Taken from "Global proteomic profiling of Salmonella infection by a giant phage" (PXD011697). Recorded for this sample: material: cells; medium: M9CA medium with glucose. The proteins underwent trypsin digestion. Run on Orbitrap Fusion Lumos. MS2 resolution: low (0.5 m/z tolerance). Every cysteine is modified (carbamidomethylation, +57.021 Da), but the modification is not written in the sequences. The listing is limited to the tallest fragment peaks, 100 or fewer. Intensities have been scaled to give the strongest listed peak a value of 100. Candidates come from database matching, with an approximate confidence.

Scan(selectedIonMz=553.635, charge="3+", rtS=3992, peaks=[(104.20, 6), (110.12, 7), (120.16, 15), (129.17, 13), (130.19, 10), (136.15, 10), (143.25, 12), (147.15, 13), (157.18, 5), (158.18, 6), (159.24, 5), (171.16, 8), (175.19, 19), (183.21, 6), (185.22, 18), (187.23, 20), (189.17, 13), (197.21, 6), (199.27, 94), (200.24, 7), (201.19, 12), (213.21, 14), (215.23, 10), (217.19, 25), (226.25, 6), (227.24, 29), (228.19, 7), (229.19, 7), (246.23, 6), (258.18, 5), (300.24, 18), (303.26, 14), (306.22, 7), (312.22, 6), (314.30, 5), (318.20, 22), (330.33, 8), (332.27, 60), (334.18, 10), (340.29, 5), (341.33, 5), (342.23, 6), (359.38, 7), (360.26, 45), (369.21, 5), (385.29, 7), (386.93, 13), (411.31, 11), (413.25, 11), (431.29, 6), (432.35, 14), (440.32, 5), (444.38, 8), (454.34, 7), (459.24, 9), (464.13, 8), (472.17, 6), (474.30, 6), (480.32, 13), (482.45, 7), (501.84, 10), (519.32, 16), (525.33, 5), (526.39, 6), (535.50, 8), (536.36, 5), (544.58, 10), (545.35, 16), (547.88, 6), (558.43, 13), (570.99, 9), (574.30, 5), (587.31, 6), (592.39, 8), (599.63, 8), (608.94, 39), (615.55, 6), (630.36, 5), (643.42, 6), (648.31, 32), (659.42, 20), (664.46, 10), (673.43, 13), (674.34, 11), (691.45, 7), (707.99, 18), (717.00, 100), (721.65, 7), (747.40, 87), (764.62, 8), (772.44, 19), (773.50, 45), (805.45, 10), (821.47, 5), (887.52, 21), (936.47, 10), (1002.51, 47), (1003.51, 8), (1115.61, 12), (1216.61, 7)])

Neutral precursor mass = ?
From (m/z − 1.00728) × 3 we get 1657.883 Da.

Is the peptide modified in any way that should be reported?
None to report.

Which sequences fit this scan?
LLSETIDDLNIREK (confidence 0.99)

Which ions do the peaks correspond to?
y1-H2O: 129.17
y1: 147.15
a2: 199.27
b2: 227.24
y2-H2O: 258.18
b3: 314.30
y5++: 330.33
b7++ or y6++: 386.93
y3: 432.35
y8++: 501.84
b5-H2O: 526.39
y4: 545.35
y9++: 558.43
y10++: 608.94
y5: 659.42
y11-H2O++: 664.46
y11++: 673.43
y12-H2O++: 707.99
y12++: 717.00
y13-H2O++: 764.62
b7 or y6: 772.44
y13++: 773.50
y7 or b8: 887.52
y8: 1002.51
y8 isotope: 1003.51
y9: 1115.61
y10: 1216.61